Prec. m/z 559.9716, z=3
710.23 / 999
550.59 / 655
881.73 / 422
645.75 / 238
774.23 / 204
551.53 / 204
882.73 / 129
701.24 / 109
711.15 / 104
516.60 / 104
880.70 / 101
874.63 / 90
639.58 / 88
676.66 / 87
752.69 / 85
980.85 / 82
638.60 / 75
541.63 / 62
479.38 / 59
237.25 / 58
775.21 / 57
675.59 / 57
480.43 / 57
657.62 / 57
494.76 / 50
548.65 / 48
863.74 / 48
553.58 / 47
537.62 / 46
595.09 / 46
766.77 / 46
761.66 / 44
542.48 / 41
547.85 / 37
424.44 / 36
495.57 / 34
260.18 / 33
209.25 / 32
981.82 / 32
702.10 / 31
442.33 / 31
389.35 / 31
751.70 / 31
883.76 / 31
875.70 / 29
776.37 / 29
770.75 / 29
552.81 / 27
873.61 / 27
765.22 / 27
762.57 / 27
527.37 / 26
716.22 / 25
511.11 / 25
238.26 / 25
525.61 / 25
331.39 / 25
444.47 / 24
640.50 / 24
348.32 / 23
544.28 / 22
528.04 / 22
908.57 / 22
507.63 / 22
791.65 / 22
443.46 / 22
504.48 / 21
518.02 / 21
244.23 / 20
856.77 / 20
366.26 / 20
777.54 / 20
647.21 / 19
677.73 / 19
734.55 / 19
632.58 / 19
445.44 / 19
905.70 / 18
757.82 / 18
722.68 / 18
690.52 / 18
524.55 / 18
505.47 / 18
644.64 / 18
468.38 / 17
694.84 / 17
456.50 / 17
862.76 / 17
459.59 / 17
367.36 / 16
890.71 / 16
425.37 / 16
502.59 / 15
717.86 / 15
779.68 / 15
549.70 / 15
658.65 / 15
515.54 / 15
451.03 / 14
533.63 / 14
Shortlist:
1. MKETAEAFLGRPVTK [very strong, 99%]
Molecular formula: C74H124N20O22S | Matched intensity: 39% | Neutral mass: 1676.893 Da
Peak assignments:
645.75  y(12) 2+
710.23  y(13) 2+
774.23  y(14) 2+
516.60  y(14) 3+
260.18  b(2)
908.57  b(8)
550.59  y(10)-H2O 2+
701.24  y(13)-H2O 2+ or y(13)-NH3 2+

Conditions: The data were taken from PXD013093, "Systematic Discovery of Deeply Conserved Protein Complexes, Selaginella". Species: Selaginella moellendorffii. Conditions of this sample: run type: fraction series; material: green tissue; extract: native protein extract, size exclusion chromatography; fraction: SEC fraction 23. The digest was prepared with trypsin. The instrument was Orbitrap Fusion Lumos. Fragments were measured at unit resolution, so match them within 0.5 m/z.